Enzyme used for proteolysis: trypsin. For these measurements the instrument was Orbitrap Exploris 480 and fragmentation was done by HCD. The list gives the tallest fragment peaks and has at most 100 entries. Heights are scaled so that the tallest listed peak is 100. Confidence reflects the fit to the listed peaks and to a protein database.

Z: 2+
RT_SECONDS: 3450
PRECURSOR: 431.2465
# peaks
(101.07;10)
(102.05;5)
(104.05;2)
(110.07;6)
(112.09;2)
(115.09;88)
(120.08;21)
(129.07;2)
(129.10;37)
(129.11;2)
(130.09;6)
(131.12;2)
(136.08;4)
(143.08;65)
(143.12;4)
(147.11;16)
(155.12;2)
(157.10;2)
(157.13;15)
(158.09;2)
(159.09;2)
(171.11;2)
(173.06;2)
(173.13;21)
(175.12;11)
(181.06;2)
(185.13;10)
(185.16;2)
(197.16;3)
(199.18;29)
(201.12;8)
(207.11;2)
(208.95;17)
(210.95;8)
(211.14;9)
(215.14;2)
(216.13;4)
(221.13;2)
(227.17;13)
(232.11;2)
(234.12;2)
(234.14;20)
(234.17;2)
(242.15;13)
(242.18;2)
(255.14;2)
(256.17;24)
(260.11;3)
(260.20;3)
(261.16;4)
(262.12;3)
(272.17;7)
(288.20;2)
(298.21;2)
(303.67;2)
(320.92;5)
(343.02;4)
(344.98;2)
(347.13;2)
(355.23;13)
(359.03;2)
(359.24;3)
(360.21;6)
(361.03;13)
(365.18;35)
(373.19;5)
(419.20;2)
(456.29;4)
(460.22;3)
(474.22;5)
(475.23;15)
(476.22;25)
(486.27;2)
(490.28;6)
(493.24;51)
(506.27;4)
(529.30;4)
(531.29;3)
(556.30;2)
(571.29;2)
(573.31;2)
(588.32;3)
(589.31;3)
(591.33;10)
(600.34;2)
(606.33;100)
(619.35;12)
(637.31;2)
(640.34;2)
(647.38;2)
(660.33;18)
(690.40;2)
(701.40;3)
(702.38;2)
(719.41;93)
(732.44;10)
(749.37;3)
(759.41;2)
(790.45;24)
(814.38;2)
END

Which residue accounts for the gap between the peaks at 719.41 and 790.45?
The residue matching the gap of 71.04 is alanine (A), residue mass 71.04.

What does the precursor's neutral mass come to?
860.478 Da, found by subtracting 1.00728 from the m/z and multiplying the difference by 2.

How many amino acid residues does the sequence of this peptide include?
8 amino acid residues.

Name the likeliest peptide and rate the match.
AALLQMSK (high)

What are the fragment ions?
101.07 → imm(Q)
104.05 → imm(M)
115.09 → a2
129.10 → y1-18
130.09 → y1-17
143.08 → b2
147.11 → y1
157.13 → internal AL-28
185.13 → internal AL
199.18 → internal LL-28
216.13 → y2-18
227.17 → internal LL
232.11 → internal QM-28
234.14 → y2
242.15 → internal LQ
256.17 → b3
260.11 → internal QM
298.21 → internal ALL
303.67 → y5^2
355.23 → internal LLQ
360.21 → y6^2
365.18 → y3
373.19 → internal LQM
460.22 → internal LQMS
475.23 → y4-18
476.22 → y4-17
486.27 → internal LLQM
493.24 → y4
588.32 → y5-18
606.33 → y5
701.40 → y6-18
702.38 → y6-17
719.41 → y6
790.45 → y7

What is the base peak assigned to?
Ion: y5. m/z: 606.33. Corresponds to the last 5 residues (LQMSK), charge 1+.

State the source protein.
Disulfide bond formation protein D (RL1083, Q1MKC6, Rhizobium johnstonii), residues 142 to 149 (shared; other genes: 16).